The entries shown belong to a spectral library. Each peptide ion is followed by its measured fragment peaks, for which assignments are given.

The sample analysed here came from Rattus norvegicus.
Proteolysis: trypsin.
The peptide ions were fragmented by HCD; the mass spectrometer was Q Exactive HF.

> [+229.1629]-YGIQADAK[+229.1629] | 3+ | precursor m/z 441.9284
'101.07','8.5' imm Q
'102.06','6.5'
'110.07','58.0'
'120.08','9.3'
'136.08','16.8' imm Y
'158.09','6.2'
'175.12','13.6'
'216.68','13.8'
'216.70','14.3'
'230.17','53.1' cleaved tag
'248.18','40.0'
'257.17','35.3'
'329.24','9.5'
'343.25','9.3'
'376.28','100.0' y1
'409.76','56.6'
'416.73','38.5'
'430.29','9.5' y2-NH3
'447.31','14.5' y2
'450.26','18.8' b2
'465.26','11.5'
'473.33','5.8'
'489.36','10.5'
'507.80','48.1'
'513.34','48.3'
'521.30','9.0'
'521.80','85.1'
'535.35','6.7' a3
'539.81','16.2'
'562.34','11.4' y3
'563.34','22.6' b3
'577.84','6.1'
'578.34','25.0'
'580.37','6.1'
'583.37','9.6'
'584.37','11.4'
'612.41','15.6'
'633.38','7.3' y4
'691.40','7.0' b4
'759.43','6.3'
P(correct): 99%

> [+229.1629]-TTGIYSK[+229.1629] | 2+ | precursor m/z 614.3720
'110.07','11.6'
'120.08','10.4'
'173.15','9.0'
'175.16','6.7'
'176.16','8.4'
'216.83','24.9'
'216.85','63.2'
'230.17','100.0' cleaved tag
'248.18','8.7'
'287.19','10.3'
'303.22','13.8' a1
'304.30','13.9'
'331.22','37.5' b1
'366.24','7.1'
'376.28','24.3' y1
'393.23','11.2'
'394.24','19.7'
'432.27','19.4' b2
'463.31','28.6' y2
'465.28','18.8'
'477.32','11.2'
'483.29','7.2'
'489.29','17.3' b3
'543.31','7.9'
'550.32','8.2'
'574.37','15.3' a4
'592.36','13.8'
'602.37','28.1' b4
'605.37','15.6' precursor-H2O^2+
'626.37','41.8' y3
'739.45','12.9' y4
'740.44','7.2'
'765.43','17.4' b5
'796.47','16.7' y5
'852.46','11.3' b6
'897.53','39.0' y6
'998.57','22.2'
'1069.61','38.6'
'1070.61','83.7'
'1075.61','6.6'
P(correct): 99%

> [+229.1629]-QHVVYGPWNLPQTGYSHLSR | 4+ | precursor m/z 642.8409
'110.07','26.8' imm H
'136.08','15.3' imm Y
'175.12','12.3' y1
'230.17','60.8' cleaved tag
'248.15','15.7' b2^2+
'297.68','21.9' b3^2+
'304.31','18.9'
'317.20','13.6'
'376.28','37.1'
'387.71','14.7'
'472.34','100.0'
'495.29','39.2' b2
'528.88','19.5'
'544.32','11.8'
'573.28','12.2' y10^2+
'594.35','23.3' b3
'628.95','14.2'
'629.07','16.0'
'637.75','14.5'
'655.85','12.9' b9^2+
'673.37','29.3'
'693.43','19.6'
'693.97','13.1'
'756.41','12.3'
'757.99','11.2'
'774.42','25.9'
'777.49','13.1'
'819.41','12.5' y7
'850.54','23.5'
'856.48','16.2'
'873.49','47.6'
'886.06','36.4'
'886.57','62.7'
'887.06','77.6'
'913.51','17.0' b6
'920.45','26.9' y8
'943.67','73.7'
'986.57','46.8'
'1056.77','14.9'
'1145.57','31.2' y10
P(correct): 99%

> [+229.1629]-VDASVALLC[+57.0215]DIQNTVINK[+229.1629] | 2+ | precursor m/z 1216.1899
'107.97','46.4'
'135.18','23.5'
'168.07','22.7'
'204.09','17.2'
'217.76','18.8'
'230.17','54.9' cleaved tag
'265.81','15.9'
'304.30','100.0'
'333.12','20.9'
'376.28','41.4' y1
'409.19','16.7'
'444.27','60.0' b2
'490.32','55.1' y2
'500.18','25.4'
'524.25','16.8'
'556.97','17.3'
'602.34','34.9' b4
'603.40','52.5' y3
'693.83','40.1'
'701.41','38.2' b5
'702.71','16.5'
'772.45','54.9' b6
'829.82','20.2'
'885.53','64.4' b7
'998.62','36.1' b8
'1158.69','22.0' y8
'1198.70','20.2'
'1207.68','27.4' precursor-NH3^2+
'1208.17','51.9' precursor-NH3^2+ isotope
'1273.70','34.3'
'1274.68','25.0'
'1386.71','21.4'
'1433.75','30.8' y10
'1546.82','32.2' y11
'1547.88','20.6'
'1659.89','23.7'
P(correct): 99%